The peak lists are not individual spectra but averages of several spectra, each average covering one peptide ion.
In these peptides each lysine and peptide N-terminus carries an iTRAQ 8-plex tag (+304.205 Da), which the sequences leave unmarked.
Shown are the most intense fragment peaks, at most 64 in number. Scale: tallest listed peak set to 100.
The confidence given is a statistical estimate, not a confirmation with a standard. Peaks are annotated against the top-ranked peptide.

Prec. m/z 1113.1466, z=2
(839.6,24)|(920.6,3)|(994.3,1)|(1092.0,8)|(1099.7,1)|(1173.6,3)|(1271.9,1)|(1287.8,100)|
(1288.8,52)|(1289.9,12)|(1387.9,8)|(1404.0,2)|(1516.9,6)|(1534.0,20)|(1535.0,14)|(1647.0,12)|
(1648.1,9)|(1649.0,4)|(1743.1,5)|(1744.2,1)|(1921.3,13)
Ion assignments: 1287.8 [y12]; 839.6 [b4]; 1534.0 [y14]; 1535.0 [y14 iso1]; 1647.0 [y15]; 1648.1 [y15 iso1]; 1516.9 [y14-NH3]; 1173.6 [y11-NH3]
Sequence: HHLFVPGPVNIPEPVIR [90%]
Formula: C98[13C]7H165N28[15N]O24
Matched intensity: 62%
Taxon: Arabidopsis thaliana
Residues the ladder does not order: H1-H2, P6-R17

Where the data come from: The sample analysed here came from Arabidopsis thaliana. MS2 fragmentation method: CID. Fragment m/z values are accurate only to about 0.5.